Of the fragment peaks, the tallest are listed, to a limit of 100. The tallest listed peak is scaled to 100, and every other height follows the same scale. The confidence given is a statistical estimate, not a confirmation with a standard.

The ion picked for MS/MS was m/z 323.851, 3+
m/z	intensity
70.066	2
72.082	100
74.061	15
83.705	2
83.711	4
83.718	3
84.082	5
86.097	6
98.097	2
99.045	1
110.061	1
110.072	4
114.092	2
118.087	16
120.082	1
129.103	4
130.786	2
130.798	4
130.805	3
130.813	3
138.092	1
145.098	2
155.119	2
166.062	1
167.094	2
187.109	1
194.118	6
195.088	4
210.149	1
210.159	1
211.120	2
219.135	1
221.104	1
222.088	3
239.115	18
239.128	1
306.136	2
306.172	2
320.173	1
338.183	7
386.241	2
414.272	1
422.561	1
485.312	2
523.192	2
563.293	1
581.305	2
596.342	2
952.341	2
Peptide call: THVKDVATV, almost certain
Elemental formula: C42H72N12O14
Monoisotopic mass: 968.5291 Da
Backbone bonds with an ion: 5 of 8
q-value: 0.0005
Protein match: Methionine adenosyltransferase 2 subunit beta (MAT2B, Q9NZL9)
Position in protein: 222-230
Species: Homo sapiens
Residues whose order the peaks leave open: T1-H2, K4-D5, V6-A7
What each peak is: immonium V = 72.082; a1 = 74.061; immonium K-NH3 = 84.082; immonium H = 110.072; y1 = 118.087; a2 = 211.120; y2 = 219.135; b2-H2O = 221.104; b2 = 239.115; b3-H2O = 320.173; b3 = 338.183; b5-H2O = 563.293; b5 = 581.305

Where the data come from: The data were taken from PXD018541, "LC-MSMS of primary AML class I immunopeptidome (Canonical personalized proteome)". The sample was obtained from Homo sapiens. Sample conditions: material: leukemic blasts; clinical group: acute myeloid leukemia; extract: MHC class I peptides. No protease was used to prepare these peptides. Run on Q Exactive HF.